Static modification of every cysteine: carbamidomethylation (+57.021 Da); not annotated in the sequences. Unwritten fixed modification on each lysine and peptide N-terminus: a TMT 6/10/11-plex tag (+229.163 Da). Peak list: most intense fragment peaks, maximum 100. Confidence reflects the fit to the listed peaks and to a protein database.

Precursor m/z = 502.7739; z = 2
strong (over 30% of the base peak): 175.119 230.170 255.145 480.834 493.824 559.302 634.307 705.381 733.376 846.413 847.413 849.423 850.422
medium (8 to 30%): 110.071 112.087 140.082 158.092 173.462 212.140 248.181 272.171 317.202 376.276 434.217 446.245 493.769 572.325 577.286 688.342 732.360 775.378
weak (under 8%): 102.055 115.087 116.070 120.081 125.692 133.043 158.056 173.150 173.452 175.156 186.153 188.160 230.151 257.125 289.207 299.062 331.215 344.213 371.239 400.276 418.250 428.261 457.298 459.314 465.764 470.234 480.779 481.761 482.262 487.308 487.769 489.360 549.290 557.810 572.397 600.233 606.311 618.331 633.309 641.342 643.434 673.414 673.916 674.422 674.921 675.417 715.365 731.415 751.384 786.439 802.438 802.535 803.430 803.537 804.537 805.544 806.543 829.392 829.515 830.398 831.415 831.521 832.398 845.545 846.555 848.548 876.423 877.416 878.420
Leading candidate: SEMGVPR
Confidence: near certain, 99%
PTMs: only the fixed ones
Elemental formula: C39[13C]4H74N11[15N]O13S
Precursor mass error: +0.9 ppm
Matched intensity: 46%
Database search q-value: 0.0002
Organism: Homo sapiens
Measured neutral mass: 1003.533 Da
Residues whose order the peaks leave open: none
Identified fragments:
102.055: imm. E
112.087: imm. R-17
158.092: y(1)-17
175.119: y(1)
230.170: intact tag
255.145: y(2)-17
272.171: y(2)
289.207: a(1)
317.202: b(1)
371.239: y(3)
418.250: a(2)
428.261: y(4)
446.245: b(2)
493.769: precursor-18^2+
549.290: a(3)
559.302: y(5)
577.286: b(3)
606.311: a(4)
634.307: b(4)
688.342: y(6)
705.381: a(5)
715.365: b(5)-18
733.376: b(5)
Likely co-fragmented peptide: GIGDCVR/2 at m/z 503.27, with b(2) 400.276, y(3) 434.217, b(3) 457.298, b(4) 572.325, b(5) 732.360

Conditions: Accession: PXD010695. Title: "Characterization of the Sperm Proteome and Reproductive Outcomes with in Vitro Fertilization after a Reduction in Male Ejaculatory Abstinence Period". The sample was sourced from Homo sapiens. The study asks why semen from a short ejaculatory abstinence gives better sperm quality and IVF outcomes. Normal men gave a semen sample after 3–7 days of abstinence and a second one after 1–3 hours, and sperm proteomes and protein lysine modifications were compared between the two abstinence periods. Experimental condition: material: sperm from semen; clinical group: normal. The protease used was trypsin. Fragmentation was carried out by HCD, with Orbitrap Fusion as the instrument.